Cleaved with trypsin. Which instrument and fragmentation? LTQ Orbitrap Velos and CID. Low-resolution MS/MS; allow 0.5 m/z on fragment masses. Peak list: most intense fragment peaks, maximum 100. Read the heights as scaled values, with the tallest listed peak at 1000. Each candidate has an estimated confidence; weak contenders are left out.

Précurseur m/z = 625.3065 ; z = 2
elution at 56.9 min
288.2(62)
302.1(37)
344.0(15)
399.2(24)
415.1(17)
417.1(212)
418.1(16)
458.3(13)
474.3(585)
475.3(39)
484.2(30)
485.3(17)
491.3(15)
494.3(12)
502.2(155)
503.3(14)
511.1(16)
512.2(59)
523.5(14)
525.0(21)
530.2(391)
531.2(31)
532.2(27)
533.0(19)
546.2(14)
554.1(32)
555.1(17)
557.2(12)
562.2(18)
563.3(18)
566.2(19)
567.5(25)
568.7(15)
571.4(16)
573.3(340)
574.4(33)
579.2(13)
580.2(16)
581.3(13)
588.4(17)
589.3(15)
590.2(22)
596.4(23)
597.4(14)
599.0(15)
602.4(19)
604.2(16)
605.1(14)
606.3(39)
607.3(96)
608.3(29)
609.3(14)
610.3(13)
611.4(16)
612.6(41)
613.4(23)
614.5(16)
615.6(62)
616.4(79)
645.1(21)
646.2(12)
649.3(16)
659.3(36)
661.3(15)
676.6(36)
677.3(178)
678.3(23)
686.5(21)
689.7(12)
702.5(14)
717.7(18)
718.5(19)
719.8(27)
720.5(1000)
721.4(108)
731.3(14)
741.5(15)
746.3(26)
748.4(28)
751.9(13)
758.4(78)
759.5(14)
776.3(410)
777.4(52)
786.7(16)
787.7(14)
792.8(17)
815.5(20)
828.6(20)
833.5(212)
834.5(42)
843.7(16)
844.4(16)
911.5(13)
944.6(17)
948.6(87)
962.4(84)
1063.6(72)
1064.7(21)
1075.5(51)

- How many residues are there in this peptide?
  11 residues in total.

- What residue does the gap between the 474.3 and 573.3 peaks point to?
  The match is valine (V): gap 99.0, residue mass 99.1.

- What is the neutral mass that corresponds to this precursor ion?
  1248.598 Da [(m/z − 1.00728) × 2].

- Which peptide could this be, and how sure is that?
  - DADDIFVGEIR (confidence 99%)

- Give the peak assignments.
    288.2 y2
  474.3 y4
  573.3 y5
  720.5 y6
  833.5 y7
  948.6 y8
  1063.6 y9
  302.1 b3
  417.1 b4
  530.2 b5
  677.3 b6
  776.3 b7
  962.4 b9
  1075.5 b10
  399.2 b4-H2O
  512.2 b5-H2O
  659.3 b6-H2O
  758.4 b7-H2O
  502.2 a5
  616.4 parent-H2O++
  418.1 b4 M+1
  475.3 y4 M+1
  531.2 b5 M+1
  574.4 y5 M+1
  678.3 b6 M+1
  721.4 y6 M+1
  759.5 b7-H2O M+1
  777.4 b7 M+1
  834.5 y7 M+1
  1064.7 y9 M+1

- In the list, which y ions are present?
  y2, y4, y5, y6, y7, y8 and y9.

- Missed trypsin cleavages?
  Zero missed sites.

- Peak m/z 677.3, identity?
  m/z 677.3 represents b6, namely the first 6 residues (DADDIF), charge 1+.

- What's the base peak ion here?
  The ion y6 accounts for m/z 720.5: the last 6 residues (FVGEIR), charge 1+.